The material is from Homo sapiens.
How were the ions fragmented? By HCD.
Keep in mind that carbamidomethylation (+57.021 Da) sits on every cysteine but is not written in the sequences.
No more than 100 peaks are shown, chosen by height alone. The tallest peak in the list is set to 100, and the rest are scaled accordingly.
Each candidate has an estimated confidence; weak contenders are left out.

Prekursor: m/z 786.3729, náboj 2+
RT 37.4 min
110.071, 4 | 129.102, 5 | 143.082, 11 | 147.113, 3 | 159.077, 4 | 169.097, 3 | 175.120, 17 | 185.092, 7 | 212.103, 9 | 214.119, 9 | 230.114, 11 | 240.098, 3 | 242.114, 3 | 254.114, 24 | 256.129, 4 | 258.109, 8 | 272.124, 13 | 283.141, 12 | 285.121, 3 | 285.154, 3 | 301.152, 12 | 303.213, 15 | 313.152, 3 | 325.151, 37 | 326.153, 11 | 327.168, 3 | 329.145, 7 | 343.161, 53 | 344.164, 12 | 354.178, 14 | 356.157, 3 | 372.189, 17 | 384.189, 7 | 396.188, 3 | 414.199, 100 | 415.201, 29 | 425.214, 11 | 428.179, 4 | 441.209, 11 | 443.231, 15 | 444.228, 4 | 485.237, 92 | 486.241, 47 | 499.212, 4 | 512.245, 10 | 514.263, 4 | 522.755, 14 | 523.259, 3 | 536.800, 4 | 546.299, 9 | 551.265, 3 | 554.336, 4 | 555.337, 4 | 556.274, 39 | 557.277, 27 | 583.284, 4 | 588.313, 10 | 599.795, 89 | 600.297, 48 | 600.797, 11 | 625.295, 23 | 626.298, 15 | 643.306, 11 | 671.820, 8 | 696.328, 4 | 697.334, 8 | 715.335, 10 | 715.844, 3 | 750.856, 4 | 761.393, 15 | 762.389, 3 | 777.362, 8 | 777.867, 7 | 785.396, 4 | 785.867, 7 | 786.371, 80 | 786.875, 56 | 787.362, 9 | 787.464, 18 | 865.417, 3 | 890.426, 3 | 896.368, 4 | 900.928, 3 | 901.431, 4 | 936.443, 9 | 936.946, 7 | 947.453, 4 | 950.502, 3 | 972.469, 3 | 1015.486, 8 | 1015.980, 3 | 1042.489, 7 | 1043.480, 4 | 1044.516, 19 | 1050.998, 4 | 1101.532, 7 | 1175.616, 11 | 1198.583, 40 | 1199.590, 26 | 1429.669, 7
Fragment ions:
* 143.082 = b2
* 175.120 = y1
* 212.103 = b3-H2O
* 230.114 = b3
* 242.114 = int. GSP
* 303.213 = y2
* 329.145 = int. SGSP
* 356.157 = b5-H2O
* 372.189 = int. GGEK
* 428.179 = int. PGEGS
* 499.212 = int. PGEGSA
* 522.755 = y11++
* 523.259 = y11++ isotope
* 546.299 = y5
* 551.265 = y12++
* 599.795 = y13++
* 600.297 = y13++ isotope
* 600.797 = y13++ 2nd isotope
* 625.295 = b8
* 626.298 = b8 isotope
* 643.306 = y14++
* 671.820 = y15++
* 715.335 = y16++
* 750.856 = y17++
* 761.393 = y8
* 777.362 = precursor-H2O++
* 777.867 = precursor-H2O++ isotope
* 786.371 = precursor++
* 786.875 = precursor++ isotope
* 890.426 = y9
* 947.453 = y10
* 1044.516 = y11
* 1101.532 = y12
* 1198.583 = y13
* 1199.590 = y13 isotope
* 1429.669 = y16
Best match: AASGSPGPGEGSAGGEKR (prob. 99%)
Modifications: none
Calculated mass: 1570.7336 Da
Precursor mass error: -1.5 ppm
Matched intensity: 44%